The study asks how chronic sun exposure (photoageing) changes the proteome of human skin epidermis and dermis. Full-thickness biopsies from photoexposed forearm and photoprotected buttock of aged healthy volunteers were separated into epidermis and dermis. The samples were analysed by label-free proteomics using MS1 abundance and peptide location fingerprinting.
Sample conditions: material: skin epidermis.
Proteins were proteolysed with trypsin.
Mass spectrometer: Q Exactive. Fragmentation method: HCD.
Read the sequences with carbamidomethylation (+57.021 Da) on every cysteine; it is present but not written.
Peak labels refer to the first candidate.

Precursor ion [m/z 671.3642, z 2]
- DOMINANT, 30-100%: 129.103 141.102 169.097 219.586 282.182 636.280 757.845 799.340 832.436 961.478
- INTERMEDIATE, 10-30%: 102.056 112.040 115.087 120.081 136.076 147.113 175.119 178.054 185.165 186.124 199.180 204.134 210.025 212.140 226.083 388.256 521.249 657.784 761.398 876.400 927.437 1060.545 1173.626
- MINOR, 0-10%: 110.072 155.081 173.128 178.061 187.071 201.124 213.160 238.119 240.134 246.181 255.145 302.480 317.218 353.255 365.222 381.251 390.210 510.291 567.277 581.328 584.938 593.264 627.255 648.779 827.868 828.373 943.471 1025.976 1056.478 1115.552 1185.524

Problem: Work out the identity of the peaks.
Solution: 147.113 (y1) | 204.134 (y2) | 317.218 (y3) | 388.256 (y4) | 761.398 (y8) | 832.436 (y9) | 961.478 (y10) | 1060.545 (y11) | 1173.626 (y12) | 169.097 (b2) | 282.182 (b3) | 381.251 (b4) | 510.291 (b5) | 581.328 (b6) | 129.103 (y1-H2O) | 186.124 (y2-H2O) | 943.471 (y10-H2O) | 141.102 (a2) | 353.255 (a4) | 102.056 (imm E)

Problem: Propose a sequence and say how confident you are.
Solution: PAIVEAGGMQALGK
Match probability: 0.99
Close rivals: none in contention

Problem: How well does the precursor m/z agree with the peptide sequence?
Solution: A theoretical m/z of 671.3634 puts the error at +1.2 ppm.

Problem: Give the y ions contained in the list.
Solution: y1, y2, y3, y4, y8, y9, y10, y11 and y12.